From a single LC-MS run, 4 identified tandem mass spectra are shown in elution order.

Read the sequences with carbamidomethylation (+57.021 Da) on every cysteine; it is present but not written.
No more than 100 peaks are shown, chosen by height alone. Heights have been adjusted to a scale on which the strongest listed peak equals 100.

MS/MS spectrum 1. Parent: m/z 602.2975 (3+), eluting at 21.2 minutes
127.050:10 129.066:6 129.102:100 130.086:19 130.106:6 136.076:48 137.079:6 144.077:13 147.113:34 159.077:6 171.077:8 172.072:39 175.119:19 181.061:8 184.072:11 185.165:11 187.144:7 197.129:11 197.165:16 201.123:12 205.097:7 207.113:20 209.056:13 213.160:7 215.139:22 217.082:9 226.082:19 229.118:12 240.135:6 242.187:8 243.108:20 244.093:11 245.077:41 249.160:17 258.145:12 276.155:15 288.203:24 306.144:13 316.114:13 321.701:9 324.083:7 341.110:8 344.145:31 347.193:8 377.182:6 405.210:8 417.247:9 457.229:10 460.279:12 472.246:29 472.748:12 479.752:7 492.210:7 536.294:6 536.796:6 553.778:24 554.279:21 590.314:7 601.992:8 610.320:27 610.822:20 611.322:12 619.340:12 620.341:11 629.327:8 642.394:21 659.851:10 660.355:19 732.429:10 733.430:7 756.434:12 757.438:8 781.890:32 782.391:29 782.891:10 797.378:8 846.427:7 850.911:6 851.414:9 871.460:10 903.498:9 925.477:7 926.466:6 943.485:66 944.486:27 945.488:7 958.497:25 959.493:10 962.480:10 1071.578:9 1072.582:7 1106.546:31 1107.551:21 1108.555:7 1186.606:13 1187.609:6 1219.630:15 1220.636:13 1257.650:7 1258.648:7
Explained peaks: 147.113 [y1]; 276.155 [y2]; 347.193 [y3]; 460.279 [y4]; 846.427 [y7]; 943.485 [y8]; 472.246 [y8^2+]; 1106.546 [y9]; 553.778 [y9^2+]; 1219.630 [y10]; 610.320 [y10^2+]; 659.851 [y11^2+]; 781.890 [y13^2+]; 172.072 [b2]; 243.108 [b3]; 129.102 [y1-H2O]; 130.086 [y1-NH3]; 258.145 [y2-H2O]; 925.477 [y8-H2O]; 926.466 [y8-NH3]; 226.082 [b3-NH3]; 341.110 [b4-NH3]; 144.077 [a2]; 244.093 [internal GAD]; 316.114 [internal ADE]; 344.145 [internal DEV]; 457.229 [internal DEVI]; 136.076 [imm(Y)]; 130.106 [y1-H2O isotope]; 137.079 [imm(Y) isotope]; 472.748 [y8^2+ isotope]; 554.279 [y9^2+ isotope]; 610.822 [y10^2+ isotope]; 611.322 [y10^2+ 2nd isotope]; 782.391 [y13^2+ isotope]; 782.891 [y13^2+ 2nd isotope]; 944.486 [y8 isotope]; 945.488 [y8 2nd isotope]; 1107.551 [y9 isotope]; 1108.555 [y9 2nd isotope]; 1220.636 [y10 isotope]
Best hit: NGADEVIYPDRDIAEK (confidence 0.99)
Formula: C77H121N21O29
Probably mixed in: KITGFADLSDNPKEIR, 3+, precursor 601.99. Ions: 175.119 [y1]; 242.187 [b2]; 288.203 [y2]; 417.247 [y3]; 642.394 [y5]; 756.434 [y6]; 871.460 [y7]; 958.497 [y8]; 1071.578 [y9]; 1186.606 [y10]; 1257.650 [y11]

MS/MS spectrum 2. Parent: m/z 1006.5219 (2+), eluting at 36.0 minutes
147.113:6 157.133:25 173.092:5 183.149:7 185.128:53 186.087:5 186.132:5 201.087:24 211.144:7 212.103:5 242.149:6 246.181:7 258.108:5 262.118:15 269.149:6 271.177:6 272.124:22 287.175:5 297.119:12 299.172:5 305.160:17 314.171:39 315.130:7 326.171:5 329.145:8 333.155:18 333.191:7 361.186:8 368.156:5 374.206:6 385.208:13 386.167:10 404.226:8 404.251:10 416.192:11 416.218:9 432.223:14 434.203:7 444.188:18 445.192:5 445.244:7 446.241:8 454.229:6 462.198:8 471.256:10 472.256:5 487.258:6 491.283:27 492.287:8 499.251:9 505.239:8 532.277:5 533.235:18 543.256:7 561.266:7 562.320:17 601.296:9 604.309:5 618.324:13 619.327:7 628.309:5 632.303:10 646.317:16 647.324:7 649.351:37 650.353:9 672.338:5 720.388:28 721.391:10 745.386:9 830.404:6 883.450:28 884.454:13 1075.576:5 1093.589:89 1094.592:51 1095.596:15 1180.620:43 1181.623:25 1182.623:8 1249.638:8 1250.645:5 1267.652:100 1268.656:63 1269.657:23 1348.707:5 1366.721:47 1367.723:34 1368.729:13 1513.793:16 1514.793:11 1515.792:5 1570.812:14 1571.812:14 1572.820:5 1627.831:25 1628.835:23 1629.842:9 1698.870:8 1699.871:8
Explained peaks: 147.113 [y1]; 246.181 [y2]; 404.251 [y4]; 491.283 [y5]; 562.320 [y6]; 649.351 [y7]; 720.388 [y8]; 883.450 [y9]; 1093.589 [y11]; 1180.620 [y12]; 1267.652 [y13]; 1366.721 [y14]; 1513.793 [y15]; 1570.812 [y16]; 1627.831 [y17]; 1698.870 [y18]; 185.128 [b2]; 314.171 [b3]; 385.208 [b4]; 499.251 [b6]; 646.317 [b7]; 745.386 [b8]; 1075.576 [y11-H2O]; 1249.638 [y13-H2O]; 1348.707 [y14-H2O]; 628.309 [b7-H2O]; 157.133 [a2]; 471.256 [a6]; 618.324 [a7]; 173.092 [internal AE-CO]; 183.149 [internal PI-CO]; 186.087 [internal AGG]; 201.087 [internal AE]; 211.144 [internal PI]; 258.108 [internal EAG]; 262.118 [internal GGF]; 272.124 [internal AEA]; 315.130 [internal EAGG]; 329.145 [internal AEAG]; 333.155 [internal AGGF]; 361.186 [internal GGFV]; 374.206 [internal PIY]; 445.244 [internal PIYA]; 532.277 [internal PIYAS]; 186.132 [b2 isotope]; 472.256 [a6 isotope]; 492.287 [y5 isotope]; 619.327 [a7 isotope]; 647.324 [b7 isotope]; 650.353 [y7 isotope]; 721.391 [y8 isotope]; 884.454 [y9 isotope]; 1094.592 [y11 isotope]; 1095.596 [y11 2nd isotope]; 1181.623 [y12 isotope]; 1182.623 [y12 2nd isotope]; 1250.645 [y13-H2O isotope]; 1268.656 [y13 isotope]; 1269.657 [y13 2nd isotope]; 1367.723 [y14 isotope]; 1368.729 [y14 2nd isotope]; 1514.793 [y15 isotope]; 1515.792 [y15 2nd isotope]; 1571.812 [y16 isotope]; 1572.820 [y16 2nd isotope]; 1628.835 [y17 isotope]; 1629.842 [y17 2nd isotope]; 1699.871 [y18 isotope]
Best hit: IAEAGGFVSSPIYASASGTVK (confidence 0.99)
Formula: C90H142N22O30

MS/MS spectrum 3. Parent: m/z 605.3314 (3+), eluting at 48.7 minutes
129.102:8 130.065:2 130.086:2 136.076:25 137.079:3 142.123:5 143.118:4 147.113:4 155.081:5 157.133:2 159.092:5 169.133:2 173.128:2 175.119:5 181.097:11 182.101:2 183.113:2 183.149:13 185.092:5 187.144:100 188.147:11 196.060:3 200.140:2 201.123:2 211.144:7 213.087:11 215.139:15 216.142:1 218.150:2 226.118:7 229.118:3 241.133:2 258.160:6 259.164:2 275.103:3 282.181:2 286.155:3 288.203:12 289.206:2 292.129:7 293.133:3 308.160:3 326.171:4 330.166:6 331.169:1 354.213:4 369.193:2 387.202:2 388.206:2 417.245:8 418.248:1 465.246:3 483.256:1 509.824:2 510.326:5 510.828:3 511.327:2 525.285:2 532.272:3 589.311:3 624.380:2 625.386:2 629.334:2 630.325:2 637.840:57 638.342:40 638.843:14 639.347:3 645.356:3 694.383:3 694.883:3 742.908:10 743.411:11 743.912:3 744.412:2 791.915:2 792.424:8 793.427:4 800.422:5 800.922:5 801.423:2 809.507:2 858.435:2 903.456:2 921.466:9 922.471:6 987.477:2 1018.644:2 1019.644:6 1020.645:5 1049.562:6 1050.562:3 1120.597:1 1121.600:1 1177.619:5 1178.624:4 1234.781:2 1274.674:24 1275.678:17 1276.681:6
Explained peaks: 175.119 [y1]; 288.203 [y2]; 417.245 [y3]; 532.272 [y4]; 645.356 [y5]; 792.424 [y6]; 921.466 [y7]; 1049.562 [y8]; 525.285 [y8^2+]; 1120.597 [y9]; 1177.619 [y10]; 589.311 [y10^2+]; 1274.674 [y11]; 637.840 [y11^2+]; 742.908 [y13^2+]; 800.422 [y14^2+]; 215.139 [b2]; 330.166 [b3]; 694.383 [b7]; 903.456 [y7-H2O]; 791.915 [y14-NH3^2+]; 187.144 [a2]; 155.081 [internal PG]; 183.149 [internal PL-CO]; 185.092 [internal DP-CO]; 200.140 [internal AK]; 201.123 [internal ID-CO]; 211.144 [internal PL]; 213.087 [internal DP]; 226.118 [internal PGA]; 229.118 [internal ID]; 326.171 [internal IDP]; 354.213 [internal PGAK]; 483.256 [internal PGAKE]; 630.325 [internal PGAKEF]; 188.147 [a2 isotope]; 216.142 [b2 isotope]; 289.206 [y2 isotope]; 331.169 [b3 isotope]; 418.248 [y3 isotope]; 638.342 [y11^2+ isotope]; 638.843 [y11^2+ 2nd isotope]; 639.347 [y11^2+ 3rd isotope]; 743.411 [y13^2+ isotope]; 743.912 [y13^2+ 2nd isotope]; 744.412 [y13^2+ 3rd isotope]; 793.427 [y6 isotope]; 800.922 [y14^2+ isotope]; 801.423 [y14^2+ 2nd isotope]; 922.471 [y7 isotope]; 1050.562 [y8 isotope]; 1121.600 [y9 isotope]; 1178.624 [y10 isotope]; 1275.678 [y11 isotope]; 1276.681 [y11 2nd isotope]
Best hit: TIDPLPGAKEFLDELR (confidence 0.99)
Formula: C82H132N20O26

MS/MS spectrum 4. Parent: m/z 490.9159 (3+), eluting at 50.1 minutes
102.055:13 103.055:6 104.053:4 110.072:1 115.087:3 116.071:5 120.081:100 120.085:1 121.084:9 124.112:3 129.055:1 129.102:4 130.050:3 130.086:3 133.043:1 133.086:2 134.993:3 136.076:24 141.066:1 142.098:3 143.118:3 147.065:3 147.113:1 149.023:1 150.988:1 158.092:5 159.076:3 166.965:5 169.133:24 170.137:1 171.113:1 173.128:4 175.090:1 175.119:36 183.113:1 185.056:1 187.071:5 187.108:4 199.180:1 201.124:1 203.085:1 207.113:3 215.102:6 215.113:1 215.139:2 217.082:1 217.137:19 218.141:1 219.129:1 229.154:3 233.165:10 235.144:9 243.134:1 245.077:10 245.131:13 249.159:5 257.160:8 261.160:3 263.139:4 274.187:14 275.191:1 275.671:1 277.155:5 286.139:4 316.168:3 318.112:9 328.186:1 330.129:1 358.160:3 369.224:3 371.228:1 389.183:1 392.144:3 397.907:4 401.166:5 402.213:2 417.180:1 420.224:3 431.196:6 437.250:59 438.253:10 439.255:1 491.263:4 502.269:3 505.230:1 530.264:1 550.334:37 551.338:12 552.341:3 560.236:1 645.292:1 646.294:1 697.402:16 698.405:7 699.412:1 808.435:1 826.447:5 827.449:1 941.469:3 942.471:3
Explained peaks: 175.119 [y1]; 274.187 [y2]; 437.250 [y3]; 219.129 [y3^2+]; 550.334 [y4]; 275.671 [y4^2+]; 697.402 [y5]; 826.447 [y6]; 941.469 [y7]; 245.131 [b2]; 316.168 [b3]; 431.196 [b4]; 530.264 [b5]; 645.292 [b6]; 158.092 [y1-NH3]; 257.160 [y2-NH3]; 420.224 [y3-NH3]; 808.435 [y6-H2O]; 217.137 [a2]; 502.269 [a5]; 159.076 [internal AD-CO]; 175.090 [internal MA-CO]; 187.071 [internal AD]; 187.108 [internal DV-CO]; 203.085 [internal MA]; 215.102 [internal DV]; 217.082 [internal DE-CO]; 233.165 [internal FL-CO]; 235.144 [internal YV-CO]; 245.077 [internal DE]; 249.159 [internal LY-CO]; 261.160 [internal FL]; 263.139 [internal YV]; 277.155 [internal LY]; 286.139 [internal ADV]; 318.112 [internal MAD]; 330.129 [internal DVD]; 392.144 [internal DEF]; 401.166 [internal ADVD]; 417.180 [internal MADV]; 505.230 [internal DEFL]; 102.055 [imm(E)]; 104.053 [imm(M)]; 120.081 [imm(F)]; 136.076 [imm(Y)]; 121.084 [imm(F) isotope]; 218.141 [a2 isotope]; 275.191 [y2 isotope]; 438.253 [y3 isotope]; 439.255 [y3 2nd isotope]; 551.338 [y4 isotope]; 552.341 [y4 2nd isotope]; 646.294 [b6 isotope]; 698.405 [y5 isotope]; 699.412 [y5 2nd isotope]; 827.449 [y6 isotope]; 942.471 [y7 isotope]
Best hit: LMADVDEFLYVR (confidence 0.99)
Formula: C67H103N15O20S

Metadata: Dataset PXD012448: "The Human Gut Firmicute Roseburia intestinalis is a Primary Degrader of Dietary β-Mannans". The sample derives from Roseburia intestinalis L1-82. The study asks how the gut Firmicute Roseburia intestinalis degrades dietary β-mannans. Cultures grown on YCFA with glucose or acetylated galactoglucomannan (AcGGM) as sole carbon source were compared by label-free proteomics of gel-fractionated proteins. Sample details: strain: L1-82; genome: PRJNA30005; medium: YCFA with 0.5% acetylated galactoglucomannan; time: mid-exponential phase. Proteolysis: trypsin. MS2 spectra: HCD, acquired on Q Exactive.